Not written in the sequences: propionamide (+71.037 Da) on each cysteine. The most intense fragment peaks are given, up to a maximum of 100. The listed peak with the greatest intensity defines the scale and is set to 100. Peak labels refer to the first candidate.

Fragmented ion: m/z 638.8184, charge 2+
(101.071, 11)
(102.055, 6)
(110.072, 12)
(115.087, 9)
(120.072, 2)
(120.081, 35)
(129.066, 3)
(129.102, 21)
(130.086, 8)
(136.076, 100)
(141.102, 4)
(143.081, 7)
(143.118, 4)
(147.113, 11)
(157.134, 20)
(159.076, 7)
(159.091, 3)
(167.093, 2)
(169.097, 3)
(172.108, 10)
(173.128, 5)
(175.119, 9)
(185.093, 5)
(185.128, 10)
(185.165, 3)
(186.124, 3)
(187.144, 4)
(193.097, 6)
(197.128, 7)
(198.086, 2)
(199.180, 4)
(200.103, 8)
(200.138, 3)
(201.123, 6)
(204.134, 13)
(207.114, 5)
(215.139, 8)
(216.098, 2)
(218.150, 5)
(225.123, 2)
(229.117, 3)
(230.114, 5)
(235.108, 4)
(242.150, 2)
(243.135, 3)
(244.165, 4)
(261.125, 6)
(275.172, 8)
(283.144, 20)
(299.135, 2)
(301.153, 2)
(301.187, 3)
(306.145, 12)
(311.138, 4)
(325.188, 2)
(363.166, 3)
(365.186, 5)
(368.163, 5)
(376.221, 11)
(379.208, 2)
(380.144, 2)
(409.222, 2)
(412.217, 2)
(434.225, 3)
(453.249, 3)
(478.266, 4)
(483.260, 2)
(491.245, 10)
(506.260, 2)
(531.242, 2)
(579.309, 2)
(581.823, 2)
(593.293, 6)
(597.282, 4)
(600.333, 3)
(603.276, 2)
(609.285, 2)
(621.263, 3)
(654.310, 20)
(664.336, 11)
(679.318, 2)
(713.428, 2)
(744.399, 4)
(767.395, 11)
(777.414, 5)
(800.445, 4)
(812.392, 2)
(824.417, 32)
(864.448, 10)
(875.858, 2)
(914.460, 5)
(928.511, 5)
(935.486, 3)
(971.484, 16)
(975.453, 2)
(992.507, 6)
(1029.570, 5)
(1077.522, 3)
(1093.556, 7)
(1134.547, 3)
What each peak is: y2 at 204.134, y3 at 275.172, y4 at 376.221, y5 at 491.245, y6 at 654.310, y7 at 767.395, y8 at 824.417, y9 at 971.484, y10 at 1134.547, b2 at 143.081, b3 at 306.145, y2-H2O at 186.124, a2 at 115.087, int(AK) at 200.138, int(AY-CO) at 207.114, int(AY) at 235.108, int(YF-CO) at 283.144, int(TAK) at 301.187, int(YF) at 311.138, int(YFG) at 368.163, int(YDT) at 380.144, immonium F at 120.081, immonium Y at 136.076
Putative peptide: AAYFGIYDTAKG [99%]
Share of listed intensity explained: 47%
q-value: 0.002
Source protein: ADP/ATP translocase 2 (SLC25A5, P05141)
Residues: 189-200

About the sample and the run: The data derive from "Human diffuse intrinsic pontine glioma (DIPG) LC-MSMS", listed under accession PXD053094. The sample under study is from Homo sapiens. Experimental condition: material: anti-Flag immunoprecipitate from whole-cell lysate; extract: Flag affinity pull-down, SDS-PAGE gel bands. The sample was digested using trypsin. Acquisition details: instrument Q Exactive HF, fragmentation HCD.